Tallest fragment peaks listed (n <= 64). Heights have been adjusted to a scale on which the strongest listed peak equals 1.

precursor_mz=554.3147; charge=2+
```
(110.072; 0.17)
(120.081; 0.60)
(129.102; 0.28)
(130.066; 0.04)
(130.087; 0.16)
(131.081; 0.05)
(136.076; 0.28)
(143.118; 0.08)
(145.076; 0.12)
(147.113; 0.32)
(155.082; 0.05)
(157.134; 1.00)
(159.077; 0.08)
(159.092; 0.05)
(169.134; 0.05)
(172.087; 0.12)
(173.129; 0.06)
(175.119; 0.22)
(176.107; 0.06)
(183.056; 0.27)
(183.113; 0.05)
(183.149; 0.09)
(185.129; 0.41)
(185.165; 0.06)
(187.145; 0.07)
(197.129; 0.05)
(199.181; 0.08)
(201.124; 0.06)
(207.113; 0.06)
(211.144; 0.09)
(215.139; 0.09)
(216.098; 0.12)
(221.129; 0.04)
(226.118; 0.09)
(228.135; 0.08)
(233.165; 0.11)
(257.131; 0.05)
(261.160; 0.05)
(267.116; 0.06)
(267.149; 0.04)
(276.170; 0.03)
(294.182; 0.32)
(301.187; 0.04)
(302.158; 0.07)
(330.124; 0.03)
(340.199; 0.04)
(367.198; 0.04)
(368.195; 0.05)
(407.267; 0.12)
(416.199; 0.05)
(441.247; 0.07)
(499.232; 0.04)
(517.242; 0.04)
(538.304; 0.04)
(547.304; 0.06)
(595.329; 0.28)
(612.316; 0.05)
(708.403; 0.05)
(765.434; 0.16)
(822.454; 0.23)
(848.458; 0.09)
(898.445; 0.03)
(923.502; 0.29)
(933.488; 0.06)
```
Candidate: ALTGGIGMLFK, probability 99%
Modified residues: none
Formula: C51H86N12O13S
Calculated monoisotopic mass: 1106.6158 Da
Bond coverage: 8 of 10
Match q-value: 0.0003
Residues whose order the peaks leave open: A1-L2, G5-I6
Peak identities:
```
(110.072; 0.17) = ?
(120.081; 0.60) = imm. F
(129.102; 0.28) = y_1-H2O
(130.066; 0.04) = ?
(130.087; 0.16) = y_1-NH3
(131.081; 0.05) = TG-CO internal
(136.076; 0.28) = ?
(143.118; 0.08) = ?
(145.076; 0.12) = ?
(147.113; 0.32) = y_1
(155.082; 0.05) = ?
(157.134; 1.00) = a_2
(159.077; 0.08) = TG internal
(159.092; 0.05) = ?
(169.134; 0.05) = ?
(172.087; 0.12) = ?
(173.129; 0.06) = ?
(175.119; 0.22) = ?
(176.107; 0.06) = ?
(183.056; 0.27) = ?
(183.113; 0.05) = ?
(183.149; 0.09) = ?
(185.129; 0.41) = b_2
(185.165; 0.06) = ?
(187.145; 0.07) = LT-CO internal
(197.129; 0.05) = LT-H2O internal
(199.181; 0.08) = ?
(201.124; 0.06) = ?
(207.113; 0.06) = ?
(211.144; 0.09) = ?
(215.139; 0.09) = LT internal
(216.098; 0.12) = TGG internal
(221.129; 0.04) = ?
(226.118; 0.09) = ?
(228.135; 0.08) = GGI internal
(233.165; 0.11) = LF-CO internal
(257.131; 0.05) = ?
(261.160; 0.05) = LF internal
(267.116; 0.06) = ?
(267.149; 0.04) = ?
(276.170; 0.03) = y_2-H2O
(294.182; 0.32) = y_2
(301.187; 0.04) = ?
(302.158; 0.07) = ?
(330.124; 0.03) = ?
(340.199; 0.04) = ?
(367.198; 0.04) = ?
(368.195; 0.05) = ?
(407.267; 0.12) = y_3
(416.199; 0.05) = ?
(441.247; 0.07) = ?
(499.232; 0.04) = ?
(517.242; 0.04) = ?
(538.304; 0.04) = y_4
(547.304; 0.06) = ?
(595.329; 0.28) = y_5
(612.316; 0.05) = ?
(708.403; 0.05) = ?
(765.434; 0.16) = y_7
(822.454; 0.23) = y_8
(848.458; 0.09) = ?
(898.445; 0.03) = ?
(923.502; 0.29) = y_9
(933.488; 0.06) = ?
```

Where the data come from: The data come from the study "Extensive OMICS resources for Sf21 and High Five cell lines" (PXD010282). Species listed for the study: Spodoptera frugiperda and Trichoplusia ni. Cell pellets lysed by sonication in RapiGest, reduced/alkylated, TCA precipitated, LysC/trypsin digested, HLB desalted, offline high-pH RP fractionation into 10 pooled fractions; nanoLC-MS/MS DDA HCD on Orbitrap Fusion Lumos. Conditions of this sample: strain: Sf21; material: cells; extract: tryptic peptides, high pH reversed-phase prefractionated; method: MaxQuant Andromeda peak list, HCD FTMS. Proteins were digested with trypsin. These are deconvoluted peaks, so an ion of higher charge, the precursor included, can appear at its 1+ m/z.